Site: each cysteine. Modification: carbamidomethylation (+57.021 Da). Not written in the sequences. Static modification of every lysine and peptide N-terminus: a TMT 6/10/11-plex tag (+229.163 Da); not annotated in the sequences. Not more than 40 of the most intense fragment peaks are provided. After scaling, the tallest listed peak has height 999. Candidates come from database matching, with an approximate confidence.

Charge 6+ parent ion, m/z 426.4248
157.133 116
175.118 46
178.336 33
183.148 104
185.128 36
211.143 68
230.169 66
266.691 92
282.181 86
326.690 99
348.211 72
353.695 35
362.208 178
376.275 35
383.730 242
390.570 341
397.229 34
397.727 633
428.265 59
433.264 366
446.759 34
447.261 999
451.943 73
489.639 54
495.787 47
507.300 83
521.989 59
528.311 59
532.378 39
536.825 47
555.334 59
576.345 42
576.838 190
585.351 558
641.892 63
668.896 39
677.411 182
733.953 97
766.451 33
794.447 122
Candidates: {"RHEAAVPPLAIPSARPEKR": "99%"}
Modifications: only the fixed ones; Calculated mass: 2552.5069 Da; Mass error: -0.7 ppm; Backbone bonds with an ion: 12 of 18; Measured neutral mass: 2552.505 Da
Annotation:
- y1, 175.118
- y2, 532.378
- y2++, 266.691
- y7++, 536.825
- y8++, 585.351
- y8+++, 390.570
- y9++, 641.892
- y9+++, 428.265
- y10++, 677.411
- y10+++, 451.943
- y11++, 733.953
- y11+++, 489.639
- y12+++, 521.989
- b3++, 326.690
- b4++, 362.208
- b5, 794.447
- b5++, 397.727
- b6++, 447.261
- b7++, 495.787
- y7-NH3++, 528.311
- y8-H2O++, 576.345
- y8-NH3++, 576.838
- y10-NH3++, 668.896
- b4-NH3++, 353.695
- a5, 766.451
- internal-LA-CO, 157.133
- internal-PL-CO, 183.148
- internal-LA, 185.128
- internal-PL, 211.143
- internal-PLA, 282.181
- cleaved tag, 230.169

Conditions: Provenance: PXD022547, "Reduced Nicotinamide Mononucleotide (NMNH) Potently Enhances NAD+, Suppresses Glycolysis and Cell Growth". Sample origin: Homo sapiens. Experimental condition: material: cultured cells. The peptides result from digestion with trypsin. Instrument: Orbitrap Fusion Lumos, HCD.